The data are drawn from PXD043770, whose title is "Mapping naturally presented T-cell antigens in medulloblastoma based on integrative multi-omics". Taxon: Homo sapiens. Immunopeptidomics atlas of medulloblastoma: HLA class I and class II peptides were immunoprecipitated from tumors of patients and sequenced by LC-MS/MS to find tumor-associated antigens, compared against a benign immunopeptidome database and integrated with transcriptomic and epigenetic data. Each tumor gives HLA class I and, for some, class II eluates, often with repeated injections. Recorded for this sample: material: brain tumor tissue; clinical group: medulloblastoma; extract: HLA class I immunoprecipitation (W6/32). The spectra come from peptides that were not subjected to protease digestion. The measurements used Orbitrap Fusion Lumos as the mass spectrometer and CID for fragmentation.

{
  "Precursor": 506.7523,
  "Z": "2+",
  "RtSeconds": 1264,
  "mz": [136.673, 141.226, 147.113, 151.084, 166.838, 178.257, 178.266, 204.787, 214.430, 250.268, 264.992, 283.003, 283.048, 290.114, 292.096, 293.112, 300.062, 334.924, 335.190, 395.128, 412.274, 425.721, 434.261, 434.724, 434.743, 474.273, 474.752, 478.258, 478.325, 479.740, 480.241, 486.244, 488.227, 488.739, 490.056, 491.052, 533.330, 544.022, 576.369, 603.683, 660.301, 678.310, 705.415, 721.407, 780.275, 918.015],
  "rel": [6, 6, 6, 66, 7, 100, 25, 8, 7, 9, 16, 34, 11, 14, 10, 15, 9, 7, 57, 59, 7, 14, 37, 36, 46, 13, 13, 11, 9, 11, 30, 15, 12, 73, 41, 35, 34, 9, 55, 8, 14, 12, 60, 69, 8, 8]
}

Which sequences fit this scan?
* GSM(ox)STVVSTK (confident)

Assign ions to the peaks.
mz,ion
147.113,y1+
292.096,b3+
335.190,y3+
425.721,y8-H2O++
434.261,y4+
434.724,y8++
474.752,parent-CH4SO++
533.330,y5+
660.301,b7-H2O+
678.310,b7+
721.407,y7+